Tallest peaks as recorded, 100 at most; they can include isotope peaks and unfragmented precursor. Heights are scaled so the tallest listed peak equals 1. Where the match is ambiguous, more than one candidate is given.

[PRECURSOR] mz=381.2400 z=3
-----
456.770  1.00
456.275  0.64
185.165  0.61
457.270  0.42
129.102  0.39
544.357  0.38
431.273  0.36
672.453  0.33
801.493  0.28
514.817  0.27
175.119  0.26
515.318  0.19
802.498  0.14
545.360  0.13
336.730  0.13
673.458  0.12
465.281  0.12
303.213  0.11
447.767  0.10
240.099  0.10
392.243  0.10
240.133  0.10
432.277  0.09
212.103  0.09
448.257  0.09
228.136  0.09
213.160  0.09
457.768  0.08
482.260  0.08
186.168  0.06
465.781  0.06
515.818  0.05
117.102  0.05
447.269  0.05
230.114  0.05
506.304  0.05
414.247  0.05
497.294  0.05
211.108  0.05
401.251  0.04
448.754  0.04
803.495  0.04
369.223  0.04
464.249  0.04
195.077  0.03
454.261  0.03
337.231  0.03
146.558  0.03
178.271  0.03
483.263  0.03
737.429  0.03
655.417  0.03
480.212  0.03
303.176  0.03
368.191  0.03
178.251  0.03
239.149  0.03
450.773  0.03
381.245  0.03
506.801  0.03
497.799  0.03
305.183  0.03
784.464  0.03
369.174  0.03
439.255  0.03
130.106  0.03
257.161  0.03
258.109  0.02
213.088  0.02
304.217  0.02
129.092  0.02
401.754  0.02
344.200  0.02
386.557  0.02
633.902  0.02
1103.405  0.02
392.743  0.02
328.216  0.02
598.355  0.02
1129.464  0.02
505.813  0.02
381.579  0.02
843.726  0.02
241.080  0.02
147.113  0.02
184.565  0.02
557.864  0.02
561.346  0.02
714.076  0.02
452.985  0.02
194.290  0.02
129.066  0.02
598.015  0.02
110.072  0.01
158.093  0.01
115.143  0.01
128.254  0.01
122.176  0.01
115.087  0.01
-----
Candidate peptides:
1) LVQEKIQKR	99%
Calculated mass: 1140.6979 Da; Error: +0.2 ppm; Backbone bonds with an ion: 8 of 8; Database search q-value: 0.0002; Observed mass: 1140.698 Da
Fragment assignments:
ion	m/z
y(7)-NH3 2+	456.770
y(7)-H2O 2+	456.275
a(2)	185.165
y(7)-NH3 2+ 13C	457.270
y(4)	544.357
y(3)	431.273
y(5)	672.453
y(6)	801.493
y(8) 2+	514.817
y(1)	175.119
y(8) 2+ 13C	515.318
y(6) 13C	802.498
y(4) 13C	545.360
y(5) 2+	336.730
y(5) 13C	673.458
y(7) 2+	465.281
y(2)	303.213
int QE-H2O	240.099
y(6)-H2O 2+	392.243
y(3) 13C	432.277
int VQ	228.136
b(2)	213.160
y(7)-NH3 2+ 13C2	457.768
a(2) 13C	186.168
y(7) 2+ 13C	465.781
y(8) 2+ 13C2	515.818
int QE-CO	230.114
y(8)-NH3 2+	506.304
y(3)-NH3	414.247
y(6) 2+	401.251
y(6) 13C2	803.495
y(5) 2+ 13C	337.231
y(6)-NH3	784.464
int QK	257.161
int QE	258.109
y(2) 13C	304.217
y(6) 2+ 13C	401.754
y(6)-H2O 2+ 13C	392.743
y(5)-NH3 2+	328.216
b(5)	598.355
y(8)-H2O 2+	505.813
y(1)-NH3	158.093

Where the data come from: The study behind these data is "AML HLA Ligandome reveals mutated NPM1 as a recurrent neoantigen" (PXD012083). The sample comes from Homo sapiens. Experimental condition: clinical group: acute myeloid leukemia; extract: HLA-bound peptides (immunoprecipitation). Digestion protocol: none (no protease). Precursor fragmentation: HCD.